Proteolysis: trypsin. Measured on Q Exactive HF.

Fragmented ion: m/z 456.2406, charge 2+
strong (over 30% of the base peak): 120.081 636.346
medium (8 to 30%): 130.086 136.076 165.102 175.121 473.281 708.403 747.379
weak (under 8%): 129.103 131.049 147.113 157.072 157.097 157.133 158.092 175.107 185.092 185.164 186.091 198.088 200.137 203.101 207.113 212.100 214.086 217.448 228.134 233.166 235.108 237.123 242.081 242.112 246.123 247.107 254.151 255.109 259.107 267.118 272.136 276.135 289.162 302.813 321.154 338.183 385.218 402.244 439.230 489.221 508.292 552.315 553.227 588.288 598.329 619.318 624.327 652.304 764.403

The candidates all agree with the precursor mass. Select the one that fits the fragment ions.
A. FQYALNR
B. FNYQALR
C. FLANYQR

It's A: FQYALNR. Matched b and y ions by option: 7 for A, 2 for B and 2 for C.

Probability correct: 99%
Peak annotations: 120.081: imm. F | 636.346: y5+ | 175.121: y1+ | 473.281: y4+ | 747.379: y6-NH3+ | 136.076: imm. Y | 272.136: y2-NH3+ | 158.092: y1-NH3+ | 402.244: y3+ | 276.135: b2+ | 259.107: b2-NH3+ | 235.108: internal YA | 289.162: y2+ | 385.218: y3-NH3+ | 619.318: y5-NH3+ | 207.113: internal YA-CO | 764.403: y6+ | 228.134: internal LN